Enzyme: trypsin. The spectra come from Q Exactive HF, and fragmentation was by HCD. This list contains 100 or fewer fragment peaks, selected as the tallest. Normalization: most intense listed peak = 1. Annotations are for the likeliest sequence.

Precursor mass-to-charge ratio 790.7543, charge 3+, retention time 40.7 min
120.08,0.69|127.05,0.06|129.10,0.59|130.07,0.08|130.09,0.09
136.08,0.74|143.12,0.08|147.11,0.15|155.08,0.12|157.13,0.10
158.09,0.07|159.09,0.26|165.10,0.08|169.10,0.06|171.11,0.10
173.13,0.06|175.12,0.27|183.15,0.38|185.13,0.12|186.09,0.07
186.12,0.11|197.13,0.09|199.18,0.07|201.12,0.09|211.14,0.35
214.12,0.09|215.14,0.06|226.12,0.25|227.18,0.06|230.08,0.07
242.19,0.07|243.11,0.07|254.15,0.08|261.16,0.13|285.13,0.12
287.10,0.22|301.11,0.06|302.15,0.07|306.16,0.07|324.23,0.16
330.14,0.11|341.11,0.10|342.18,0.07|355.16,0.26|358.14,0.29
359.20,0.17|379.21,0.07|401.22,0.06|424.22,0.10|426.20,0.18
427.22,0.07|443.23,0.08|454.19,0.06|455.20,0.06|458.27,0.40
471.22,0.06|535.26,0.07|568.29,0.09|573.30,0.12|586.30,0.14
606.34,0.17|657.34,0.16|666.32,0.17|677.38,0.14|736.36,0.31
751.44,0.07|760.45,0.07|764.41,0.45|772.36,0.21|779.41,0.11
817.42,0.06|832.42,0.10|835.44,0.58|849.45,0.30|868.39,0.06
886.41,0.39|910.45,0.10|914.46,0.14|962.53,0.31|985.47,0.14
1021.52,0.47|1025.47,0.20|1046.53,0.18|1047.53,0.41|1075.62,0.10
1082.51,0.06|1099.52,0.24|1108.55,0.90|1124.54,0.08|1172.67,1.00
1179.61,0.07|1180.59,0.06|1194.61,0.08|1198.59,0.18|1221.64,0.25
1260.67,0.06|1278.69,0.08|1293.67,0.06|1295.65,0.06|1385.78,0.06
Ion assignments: 175.12: y1, 359.20: y3, 458.27: y4, 573.30: y5, 736.36: y6, 849.45: y7, 962.53: y8, 1075.62: y9, 1172.67: y10, 1385.78: y12, 285.13: b2, 586.30: b5, 657.34: b6, 772.36: b7, 886.41: b8, 985.47: b9, 1099.52: b10, 1198.59: b11, 1295.65: b12, 158.09: y1-NH3, 342.18: y3-NH3, 832.42: y7-NH3, 455.20: b4-H2O, 568.29: b5-H2O, 868.39: b8-H2O, 301.11: internal ADN, 324.23: internal PII, 120.08: imm(F), 136.08: imm(Y)
Candidate: HFTSIADNVNVPIILYDVPSR
Confidence: very high
PTMs: none | Precursor error: +1.3 ppm | Cleavages seen: 16 of 20